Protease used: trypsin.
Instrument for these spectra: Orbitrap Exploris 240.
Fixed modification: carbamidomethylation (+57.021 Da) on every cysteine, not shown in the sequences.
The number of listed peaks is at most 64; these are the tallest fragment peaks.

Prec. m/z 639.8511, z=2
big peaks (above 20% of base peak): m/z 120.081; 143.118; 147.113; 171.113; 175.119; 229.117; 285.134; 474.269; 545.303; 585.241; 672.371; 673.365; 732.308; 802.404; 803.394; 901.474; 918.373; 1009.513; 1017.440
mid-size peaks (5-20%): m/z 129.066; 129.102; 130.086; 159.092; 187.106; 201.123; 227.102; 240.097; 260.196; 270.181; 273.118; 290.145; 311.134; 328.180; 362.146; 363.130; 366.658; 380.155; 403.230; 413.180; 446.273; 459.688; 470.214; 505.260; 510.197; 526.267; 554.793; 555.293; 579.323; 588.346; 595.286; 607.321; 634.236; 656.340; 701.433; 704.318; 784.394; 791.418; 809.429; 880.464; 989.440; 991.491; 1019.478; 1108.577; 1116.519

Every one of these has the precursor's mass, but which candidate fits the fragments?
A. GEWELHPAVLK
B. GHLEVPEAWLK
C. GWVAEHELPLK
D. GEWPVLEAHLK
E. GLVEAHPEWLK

Choose E, GLVEAHPEWLK. Matched b and y ions by option: 3 for A, 4 for B, 3 for C, 3 for D and 13 for E.

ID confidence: fairly high
Assigned peaks: 129.102 y1-H2O | 130.086 y1-NH3 | 143.118 a2 | 147.113 y1 | 159.092 Imm-W | 171.113 b2 | 260.196 y2 | 270.181 b3 | 328.180 y5-NH3++ | 413.180 int. PEW | 446.273 y3 | 505.260 y8++ | 526.267 int. PEWL | 554.793 y9++ | 555.293 y9++ iso1 | 579.323 a6 | 607.321 b6 | 672.371 y5 | 791.418 y6-H2O | 809.429 y6 | 880.464 y7 | 991.491 y8-H2O | 1009.513 y8 | 1108.577 y9